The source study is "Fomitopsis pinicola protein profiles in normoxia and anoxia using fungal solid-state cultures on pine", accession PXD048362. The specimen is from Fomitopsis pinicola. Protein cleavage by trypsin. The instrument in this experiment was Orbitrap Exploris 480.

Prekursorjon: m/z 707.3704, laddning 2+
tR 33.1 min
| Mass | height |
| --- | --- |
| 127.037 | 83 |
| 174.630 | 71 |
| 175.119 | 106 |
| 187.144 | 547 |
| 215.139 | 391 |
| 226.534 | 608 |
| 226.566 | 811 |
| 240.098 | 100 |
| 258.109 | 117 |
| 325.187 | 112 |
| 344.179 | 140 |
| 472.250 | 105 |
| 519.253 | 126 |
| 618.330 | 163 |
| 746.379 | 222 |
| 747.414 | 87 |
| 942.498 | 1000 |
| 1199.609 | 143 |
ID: TLEQPVQVGSAER (prob. 99%)
Precursor mass error: +0.2 ppm
Bonds covered: 7 of 12
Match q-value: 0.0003
From protein: ARM repeat-containing protein (FOMPIDRAFT_148769, S8FBW6)
Stretches of unproven order: T1-L2, P5-V6, G9-E12
Fragment assignments: y1+ (175.119), y5+ (519.253), y6+ (618.330), y7+ (746.379), y9+ (942.498), y11+ (1199.609), b2+ (215.139), b3+ (344.179), a2+ (187.144), internal-EQ-H2O (240.098), internal-EQ (258.109), internal-QPV (325.187)